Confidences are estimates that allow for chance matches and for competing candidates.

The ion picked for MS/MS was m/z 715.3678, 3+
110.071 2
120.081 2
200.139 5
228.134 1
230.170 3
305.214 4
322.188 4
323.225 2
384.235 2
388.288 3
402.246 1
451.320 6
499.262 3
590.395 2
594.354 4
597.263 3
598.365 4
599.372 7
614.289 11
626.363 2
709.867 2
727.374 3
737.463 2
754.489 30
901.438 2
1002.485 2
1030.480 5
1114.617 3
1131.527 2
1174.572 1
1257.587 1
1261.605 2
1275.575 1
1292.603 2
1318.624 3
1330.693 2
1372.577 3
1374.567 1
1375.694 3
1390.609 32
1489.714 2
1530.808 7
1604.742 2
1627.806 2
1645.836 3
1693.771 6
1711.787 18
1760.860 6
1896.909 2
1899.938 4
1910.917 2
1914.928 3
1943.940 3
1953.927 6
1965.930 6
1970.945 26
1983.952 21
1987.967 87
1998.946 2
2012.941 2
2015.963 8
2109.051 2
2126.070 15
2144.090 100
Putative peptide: NLRDDISSETSGDFRK[TMTpro] [0.99]
Elemental formula: C83[13C]7H147N25[15N]2O33
Calculated mass: 2143.0830 Da
Cleavages seen: 12 of 15
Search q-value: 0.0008
Organism: Rattus norvegicus
Observed mass: 2143.082 Da
Order taken from the database: N1-L2, S11-G12, F14-R15
Annotation:
p+ 2144.090
b13+ 1390.609
y3+ 754.489
b5+ 614.289
y11+ 1530.808
y1+ 451.320
y13+ 1760.860
b15+ 1693.771
b9+ 1030.480
a2+ 200.139
y14-NH3+ 1899.938
cleaved tag 305.214
y7+ 1114.617
b4+ 499.262
y12+ 1645.836
b6+ 727.374
b5-NH3+ 597.263
b3+ 384.235
a9+ 1002.485
imm F 120.081
b8+ 901.438
y2-NH3+ 590.395
y9+ 1330.693
b10+ 1131.527
y3-NH3+ 737.463
b2+ 228.134
b12+ 1275.575

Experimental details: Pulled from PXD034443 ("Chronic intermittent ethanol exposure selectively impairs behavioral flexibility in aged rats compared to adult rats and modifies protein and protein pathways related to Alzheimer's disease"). Taxonomy: Rattus norvegicus. Sample conditions: material: hippocampus; time: young adult (8 weeks old at start); tmt mix: ethanol gavage and water gavage rats; fraction: 10. Enzyme used for proteolysis: trypsin. Instrument | Q Exactive HF.